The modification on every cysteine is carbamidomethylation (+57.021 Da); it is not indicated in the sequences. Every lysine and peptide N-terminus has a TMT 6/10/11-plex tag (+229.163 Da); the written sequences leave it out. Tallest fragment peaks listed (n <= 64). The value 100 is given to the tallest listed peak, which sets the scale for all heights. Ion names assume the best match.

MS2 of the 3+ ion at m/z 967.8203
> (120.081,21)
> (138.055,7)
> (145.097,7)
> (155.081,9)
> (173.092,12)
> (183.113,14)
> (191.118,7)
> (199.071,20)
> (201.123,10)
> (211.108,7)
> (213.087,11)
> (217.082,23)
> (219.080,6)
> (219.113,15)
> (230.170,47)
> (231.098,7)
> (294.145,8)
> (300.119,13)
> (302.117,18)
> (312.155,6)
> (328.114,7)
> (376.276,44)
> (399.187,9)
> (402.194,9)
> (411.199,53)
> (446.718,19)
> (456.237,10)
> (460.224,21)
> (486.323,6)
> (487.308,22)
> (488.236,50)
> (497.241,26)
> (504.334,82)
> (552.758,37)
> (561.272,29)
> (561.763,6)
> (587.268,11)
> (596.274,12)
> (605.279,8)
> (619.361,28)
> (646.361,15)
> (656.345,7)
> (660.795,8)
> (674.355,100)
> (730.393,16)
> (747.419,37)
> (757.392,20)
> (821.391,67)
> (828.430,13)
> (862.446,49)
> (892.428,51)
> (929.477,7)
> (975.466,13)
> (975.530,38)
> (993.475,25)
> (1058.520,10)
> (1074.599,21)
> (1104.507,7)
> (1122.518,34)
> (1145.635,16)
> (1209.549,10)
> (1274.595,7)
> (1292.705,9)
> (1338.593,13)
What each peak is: imm(F) = 120.081 | internal AT-CO = 145.097 | internal AT-H2O = 155.081 | internal AT = 173.092 | internal VT-H2O = 183.113 | internal AF-CO = 191.118 | internal DT-H2O = 199.071 | internal VT = 201.123 | internal TE-H2O = 213.087 | internal DT = 217.082 | internal M[Oxidation]A = 219.080 | internal AF = 219.113 | intact tag = 230.170 | internal TE = 231.098 | y1 = 376.276 | b2 = 460.224 | y2-H2O = 486.323 | y2-NH3 = 487.308 | y2 = 504.334 | b3 = 561.272 | y3 = 619.361 | a4 = 646.361 | b4-H2O = 656.345 | b4 = 674.355 | y4-NH3 = 730.393 | y4 = 747.419 | b5-CH4SO = 757.392 | b5 = 821.391 | b6-CH4SO = 828.430 | y5 = 862.446 | b6 = 892.428 | b7-CH4SO = 929.477 | b7-H2O = 975.466 | y6 = 975.530 | b7 = 993.475 | b8-CH4SO = 1058.520 | y7 = 1074.599 | b8-H2O = 1104.507 | b8 = 1122.518 | y8 = 1145.635 | b9 = 1209.549 | b10-CH4SO = 1274.595 | y9 = 1292.705 | b10 = 1338.593
What it could be: {"DDTIM[Oxidation]ATESEVTAFAVLDQDQK": 0.99}
Molecular formula: C118[13C]8H203N27[15N]2O46S; Theoretical neutral mass: 2900.4367 Da; Error: +0.8 ppm; Cleavages seen: 18 of 21; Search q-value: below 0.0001; Protein's organism: Homo sapiens; Precursor neutral mass: 2900.439 Da; Residues whose order the peaks leave open: D1-D2, V11-A13

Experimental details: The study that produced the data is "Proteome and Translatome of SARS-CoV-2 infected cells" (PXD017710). Sampled organism(s): Homo sapiens. The sample: run type: fraction series; material: cells; fraction: 2. Cleavage enzyme: trypsin. Mass spectrometer Q Exactive HF, fragmentation HCD.